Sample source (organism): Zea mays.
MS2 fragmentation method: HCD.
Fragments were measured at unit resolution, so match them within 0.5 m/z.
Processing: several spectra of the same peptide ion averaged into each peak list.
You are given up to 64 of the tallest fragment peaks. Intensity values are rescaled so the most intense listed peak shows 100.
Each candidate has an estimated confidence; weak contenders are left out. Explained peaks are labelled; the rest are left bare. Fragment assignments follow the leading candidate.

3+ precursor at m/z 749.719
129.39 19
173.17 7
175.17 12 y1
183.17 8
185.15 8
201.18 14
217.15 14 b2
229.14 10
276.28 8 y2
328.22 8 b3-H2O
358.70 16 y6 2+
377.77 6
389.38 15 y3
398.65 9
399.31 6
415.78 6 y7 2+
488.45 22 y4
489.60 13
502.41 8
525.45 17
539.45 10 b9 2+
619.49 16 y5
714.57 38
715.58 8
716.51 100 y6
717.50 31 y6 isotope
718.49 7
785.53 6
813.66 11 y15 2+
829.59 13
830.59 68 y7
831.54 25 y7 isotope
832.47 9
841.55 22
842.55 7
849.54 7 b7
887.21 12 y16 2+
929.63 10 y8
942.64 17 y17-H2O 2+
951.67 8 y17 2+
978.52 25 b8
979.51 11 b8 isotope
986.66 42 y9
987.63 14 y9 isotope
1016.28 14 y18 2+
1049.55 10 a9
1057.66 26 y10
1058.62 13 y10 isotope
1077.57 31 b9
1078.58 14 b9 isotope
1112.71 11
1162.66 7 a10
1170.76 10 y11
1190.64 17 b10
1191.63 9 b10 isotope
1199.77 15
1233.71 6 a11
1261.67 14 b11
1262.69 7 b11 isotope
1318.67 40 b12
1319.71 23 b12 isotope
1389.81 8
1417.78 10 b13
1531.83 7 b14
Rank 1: TDEEFAREVLAGVNPMVITR
Match probability: 0.99
Other candidates: n/a
Modifications: none | Monoisotopic mass: 2246.1365 Da | Backbone bonds with an ion: 17 of 19 | Residues whose order the peaks leave open: T1-D2, A6-R7